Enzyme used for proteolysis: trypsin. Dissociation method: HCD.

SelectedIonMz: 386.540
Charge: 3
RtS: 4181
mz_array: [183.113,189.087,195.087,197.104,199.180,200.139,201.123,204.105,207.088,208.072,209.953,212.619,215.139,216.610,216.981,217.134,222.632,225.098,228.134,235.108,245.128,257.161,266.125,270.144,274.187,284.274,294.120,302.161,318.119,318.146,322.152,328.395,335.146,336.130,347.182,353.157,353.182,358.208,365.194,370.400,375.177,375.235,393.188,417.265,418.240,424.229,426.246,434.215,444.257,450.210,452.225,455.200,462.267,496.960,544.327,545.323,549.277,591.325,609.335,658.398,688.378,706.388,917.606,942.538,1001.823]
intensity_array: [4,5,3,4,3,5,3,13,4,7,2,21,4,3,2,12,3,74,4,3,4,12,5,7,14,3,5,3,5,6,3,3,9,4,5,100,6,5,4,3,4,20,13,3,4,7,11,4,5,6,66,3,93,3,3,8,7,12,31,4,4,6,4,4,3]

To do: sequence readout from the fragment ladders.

The 3+ precursor at m/z 386.540 corresponds to a neutral mass of 1156.598 Da.

y-ion series, C-terminus onward, starting at 19.018 (water plus a proton):
y2 274.187: +255.169 = a gap that could be R + V
y3 375.235: +101.048 = T
y4 462.267: +87.032 = S
y5 609.335: +147.068 = F
y6 706.388: +97.053 = P
MH+ minus the last y ion: 451.22 = an unassigned stretch

b ladder, starting at 1.007 for a proton, read from the N-terminus:
b2 225.098: +224.091 = a gap that could be H + S
b3 353.157: +128.059 = Q
b4 452.225: +99.068 = V
b5 549.277: +97.052 = P

Together the steps give (224.091 Da)QVPFST(255.169 Da), with each open stretch written as its mass.

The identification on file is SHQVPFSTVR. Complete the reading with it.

The gap of 224.091 is SH, calculated 224.091.
The gap of 255.169 is VR, calculated 255.170.
Calculated mass 1156.599 Da; observed 1156.598 Da.

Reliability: 99%
Peaks accounted for: int. TV-H2O (183.113), int. ST (189.087), a2 (197.104), int. QV-CO (200.139), int. TV (201.123), b2-H2O (207.088), int. PF-CO (217.134), y4-H2O^2+ (222.632), b2 (225.098), int. QV (228.134), int. FS (235.108), int. PF (245.128), y2-NH3 (257.161), int. HQ (266.125), y2 (274.187), b3-H2O (335.146), b3-NH3 (336.130), b3 (353.157), y3-NH3 (358.208), int. HQV (365.194), y3 (375.235), a4 (424.229), b4-H2O (434.215), y4-H2O (444.257), b4 (452.225), y4 (462.267), b5 (549.277), y5-H2O (591.325), y5 (609.335), y6-H2O (688.378), y6 (706.388)